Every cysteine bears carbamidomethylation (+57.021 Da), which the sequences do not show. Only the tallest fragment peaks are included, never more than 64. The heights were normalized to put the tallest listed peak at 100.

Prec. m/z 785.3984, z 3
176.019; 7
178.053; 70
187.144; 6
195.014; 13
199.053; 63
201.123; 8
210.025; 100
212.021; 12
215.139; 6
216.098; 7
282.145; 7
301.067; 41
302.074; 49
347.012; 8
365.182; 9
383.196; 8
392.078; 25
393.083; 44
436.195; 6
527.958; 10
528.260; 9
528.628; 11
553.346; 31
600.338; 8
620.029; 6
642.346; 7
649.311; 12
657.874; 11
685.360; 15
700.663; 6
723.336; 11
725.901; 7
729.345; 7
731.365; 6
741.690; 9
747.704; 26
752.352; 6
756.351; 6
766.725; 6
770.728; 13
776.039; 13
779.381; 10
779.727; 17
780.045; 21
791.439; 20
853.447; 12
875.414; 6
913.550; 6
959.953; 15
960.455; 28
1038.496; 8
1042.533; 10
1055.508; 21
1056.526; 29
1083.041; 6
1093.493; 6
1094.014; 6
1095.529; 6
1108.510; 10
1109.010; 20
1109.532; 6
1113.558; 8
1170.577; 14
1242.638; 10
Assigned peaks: 649.311 [y6], 960.455 [y9 +PVD], 1170.577 [y11 +PI], 791.439 [y14^2 +RRV], 853.447 [b15^2], 1056.526 [y10-NH3], 528.260 [y10-H2O^2], 1083.041 [y19-NH3^2], 779.727 [p-NH3^3]
Match: TAEENLDRRVPIPVDRSCGGL [0.60]

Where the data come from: Species in the dataset: Homo sapiens and Mus musculus. The digesting enzyme was trypsin. MS instrument: Q Exactive.